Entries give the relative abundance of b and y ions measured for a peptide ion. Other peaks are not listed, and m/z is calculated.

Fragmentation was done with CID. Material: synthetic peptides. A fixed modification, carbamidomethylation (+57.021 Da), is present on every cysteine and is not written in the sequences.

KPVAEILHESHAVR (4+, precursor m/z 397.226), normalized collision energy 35
	mz:274.187 int:0.020 (y2)
	mz:279.144 int:0.060 (y7(3+))
	mz:285.161 int:0.060 (y5(2+))
	mz:316.839 int:0.050 (y8(3+))
	mz:345.224 int:0.080 (y3)
	mz:349.683 int:0.020 (y6(2+))
	mz:354.533 int:0.100 (y9(3+))
	mz:414.559 int:0.030 (b11(3+))
	mz:418.212 int:0.170 (y7(2+))
	mz:421.226 int:0.010 (y11(3+))
	mz:444.769 int:0.020 (b8(2+))
	mz:454.249 int:0.040 (y12(3+))
	mz:474.754 int:0.070 (y8(2+))
	mz:482.283 int:0.010 (y4)
	mz:486.600 int:1.000 (y13(3+))
	mz:509.290 int:0.050 (b9(2+))
	mz:525.303 int:0.040 (b5)
	mz:531.296 int:0.040 (y9(2+))
	mz:569.315 int:0.020 (y5)
	mz:595.817 int:0.030 (y10(2+))
	mz:621.336 int:0.040 (b11(2+))
	mz:631.336 int:0.210 (y11(2+))
	mz:638.387 int:0.040 (b6)
	mz:680.870 int:0.040 (y12(2+))
	mz:698.358 int:0.020 (y6)

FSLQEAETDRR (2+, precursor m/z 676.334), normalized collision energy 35
	mz:235.108 int:0.040 (b2)
	mz:331.220 int:1.000 (y2)
	mz:338.672 int:0.020 (y5(2+))
	mz:348.192 int:0.030 (b3)
	mz:374.191 int:0.090 (y6(2+))
	mz:438.712 int:0.040 (y7(2+))
	mz:446.247 int:0.020 (y3)
	mz:476.250 int:0.130 (b4)
	mz:502.741 int:0.120 (y8(2+))
	mz:547.295 int:0.150 (y4)
	mz:559.283 int:0.170 (y9(2+))
	mz:589.278 int:0.010 (b10(2+))
	mz:602.799 int:0.140 (y10(2+))
	mz:605.293 int:0.130 (b5)
	mz:747.374 int:0.160 (y6)
	mz:805.373 int:0.110 (b7)
	mz:876.417 int:0.030 (y7)
	mz:906.420 int:0.040 (b8)
	mz:1004.476 int:0.120 (y8)
	mz:1021.447 int:0.500 (b9)
	mz:1177.548 int:0.210 (b10)

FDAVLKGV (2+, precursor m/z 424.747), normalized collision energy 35
	mz:175.108 int:0.060 (y2)
	mz:263.103 int:0.670 (b2)
	mz:293.700 int:0.010 (y6(2+))
	mz:303.203 int:0.120 (y3)
	mz:334.140 int:0.300 (b3)
	mz:366.208 int:0.020 (b7(2+))
	mz:416.287 int:0.900 (y4)
	mz:433.208 int:0.140 (b4)
	mz:515.355 int:0.290 (y5)
	mz:546.292 int:0.080 (b5)
	mz:586.392 int:1.000 (y6)
	mz:674.387 int:0.060 (b6)
	mz:701.419 int:0.100 (y7)
	mz:731.409 int:0.040 (b7)

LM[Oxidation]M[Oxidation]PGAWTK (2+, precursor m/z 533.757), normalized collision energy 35
	mz:248.160 int:0.060 (y2)
	mz:261.127 int:0.390 (b2)
	mz:403.697 int:0.050 (y7(2+))
	mz:408.162 int:0.250 (b3)
	mz:434.240 int:0.140 (y3)
	mz:477.215 int:0.240 (y8(2+))
	mz:505.277 int:0.060 (y4)
	mz:562.236 int:0.040 (b5)
	mz:633.273 int:0.080 (b6)
	mz:659.351 int:0.800 (y6)
	mz:806.387 int:1.000 (y7)
	mz:819.353 int:0.090 (b7)
	mz:920.400 int:0.040 (b8)
	mz:953.422 int:0.020 (y8)

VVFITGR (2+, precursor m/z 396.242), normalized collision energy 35
	mz:199.144 int:0.370 (b2)
	mz:232.140 int:0.020 (y2)
	mz:297.174 int:0.090 (y5(2+))
	mz:333.188 int:0.070 (y3)
	mz:346.213 int:0.070 (b3)
	mz:346.708 int:0.020 (y6(2+))
	mz:446.272 int:0.090 (y4)
	mz:459.297 int:0.040 (b4)
	mz:560.344 int:0.020 (b5)
	mz:593.341 int:1.000 (y5)

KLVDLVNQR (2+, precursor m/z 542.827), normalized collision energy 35
	mz:175.119 int:0.020 (y1)
	mz:242.186 int:0.090 (b2)
	mz:303.178 int:0.040 (y2)
	mz:341.255 int:0.110 (b3)
	mz:417.220 int:0.260 (y3)
	mz:456.282 int:0.380 (b4)
	mz:478.780 int:0.010 (y8(2+))
	mz:516.289 int:0.360 (y4)
	mz:569.366 int:0.130 (b5)
	mz:629.373 int:0.730 (y5)
	mz:668.434 int:0.140 (b6)
	mz:744.400 int:0.680 (y6)
	mz:782.477 int:0.020 (b7)
	mz:843.468 int:1.000 (y7)
	mz:910.536 int:0.020 (b8)
	mz:956.552 int:0.660 (y8)

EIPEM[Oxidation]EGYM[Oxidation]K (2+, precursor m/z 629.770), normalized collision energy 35
	mz:243.134 int:0.010 (b2)
	mz:508.707 int:1.000 (y8(2+))
	mz:514.233 int:0.010 (y4)
	mz:790.311 int:0.010 (y6)
	mz:1016.406 int:0.090 (y8)

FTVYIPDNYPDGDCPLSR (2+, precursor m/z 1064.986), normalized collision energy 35
	mz:472.288 int:0.030 (y4)
	mz:511.255 int:0.050 (b4)
	mz:624.339 int:0.090 (b5)
	mz:632.318 int:0.070 (y5)
	mz:753.320 int:0.180 (y13(2+))
	mz:804.367 int:0.050 (y7)
	mz:809.862 int:0.090 (y14(2+))
	mz:891.394 int:0.060 (y15(2+))
	mz:940.928 int:0.020 (y16(2+))
	mz:950.462 int:0.010 (b8)
	mz:1016.447 int:0.300 (y9)
	mz:1113.525 int:0.060 (b9)
	mz:1179.510 int:0.060 (y10)
	mz:1293.553 int:0.040 (y11)
	mz:1325.605 int:0.010 (b11)
	mz:1408.580 int:0.020 (y12)
	mz:1497.653 int:0.010 (b13)
	mz:1505.633 int:1.000 (y13)
	mz:1618.717 int:0.050 (y14)

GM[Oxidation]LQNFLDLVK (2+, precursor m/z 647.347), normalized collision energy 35
	mz:205.064 int:0.220 (b2)
	mz:246.181 int:0.410 (y2)
	mz:318.148 int:0.240 (b3)
	mz:359.265 int:0.350 (y3)
	mz:446.207 int:0.190 (b4)
	mz:474.292 int:0.810 (y4)
	mz:488.777 int:0.020 (y8(2+))
	mz:545.319 int:0.410 (y9(2+))
	mz:560.250 int:0.170 (b5)
	mz:587.376 int:0.510 (y5)
	mz:618.836 int:0.110 (y10(2+))
	mz:707.318 int:0.210 (b6)
	mz:734.445 int:0.370 (y6)
	mz:820.402 int:0.260 (b7)
	mz:848.488 int:1.000 (y7)
	mz:935.429 int:0.270 (b8)
	mz:976.546 int:0.550 (y8)
	mz:1048.513 int:0.590 (b9)
	mz:1089.630 int:0.830 (y9)
	mz:1147.582 int:0.770 (b10)

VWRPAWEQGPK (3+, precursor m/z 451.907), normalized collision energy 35
	mz:286.155 int:0.050 (b2)
	mz:301.187 int:0.020 (y3)
	mz:305.677 int:0.010 (b5(2+))
	mz:372.687 int:0.020 (y6(2+))
	mz:398.716 int:0.040 (b6(2+))
	mz:429.246 int:0.050 (y4)
	mz:442.256 int:0.030 (b3)
	mz:463.238 int:0.030 (b7(2+))
	mz:527.267 int:0.010 (b8(2+))
	mz:534.783 int:0.340 (y9(2+))
	mz:558.288 int:0.070 (y5)
	mz:610.346 int:0.040 (b5)
	mz:627.823 int:1.000 (y10(2+))
	mz:744.367 int:0.020 (y6)
	mz:796.425 int:0.010 (b6)

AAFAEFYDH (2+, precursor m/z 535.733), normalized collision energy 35
	mz:271.104 int:0.043 (y2)
	mz:290.150 int:0.200 (b3)
	mz:291.121 int:0.029 (y4(2+))
	mz:355.643 int:0.014 (y5(2+))
	mz:361.187 int:0.186 (b4)
	mz:434.167 int:0.314 (y3)
	mz:464.695 int:1.000 (y7(2+))
	mz:490.230 int:0.257 (b5)
	mz:500.214 int:0.243 (y8(2+))
	mz:581.235 int:0.414 (y4)
	mz:637.298 int:0.129 (b6)
	mz:710.278 int:0.614 (y5)
	mz:781.315 int:0.486 (y6)
	mz:800.361 int:0.043 (b7)
	mz:915.388 int:0.014 (b8)
	mz:928.384 int:0.371 (y7)

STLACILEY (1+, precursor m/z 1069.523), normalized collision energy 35
	mz:373.208 int:0.010 (b4)
	mz:424.208 int:0.070 (y3)
	mz:533.239 int:0.030 (b5)
	mz:537.292 int:0.160 (y4)
	mz:646.323 int:0.280 (b6)
	mz:697.323 int:0.090 (y5)
	mz:759.407 int:0.320 (b7)
	mz:768.360 int:0.040 (y6)
	mz:881.444 int:0.040 (y7)
	mz:888.450 int:1.000 (b8)

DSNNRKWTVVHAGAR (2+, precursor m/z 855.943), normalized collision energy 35
	mz:511.274 int:0.020 (y5)
	mz:587.253 int:0.020 (b5)
	mz:610.342 int:0.020 (y6)
	mz:640.870 int:0.020 (y11(2+))
	mz:669.339 int:0.010 (b11(2+))
	mz:697.892 int:0.020 (y12(2+))
	mz:704.858 int:0.020 (b12(2+))
	mz:709.410 int:0.010 (y7)
	mz:715.348 int:0.010 (b6)
	mz:768.887 int:0.050 (b14(2+))
	mz:798.429 int:1.000 (y14(2+))
	mz:810.458 int:0.040 (y8)
	mz:996.537 int:0.060 (y9)
	mz:1124.632 int:0.080 (y10)
	mz:1200.612 int:0.020 (b10)
	mz:1536.767 int:0.020 (b14)

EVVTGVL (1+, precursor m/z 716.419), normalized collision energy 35
	mz:389.239 int:0.090 (y4)
	mz:429.234 int:0.050 (b4)
	mz:486.256 int:0.130 (b5)
	mz:488.308 int:0.070 (y5)
	mz:585.324 int:1.000 (b6)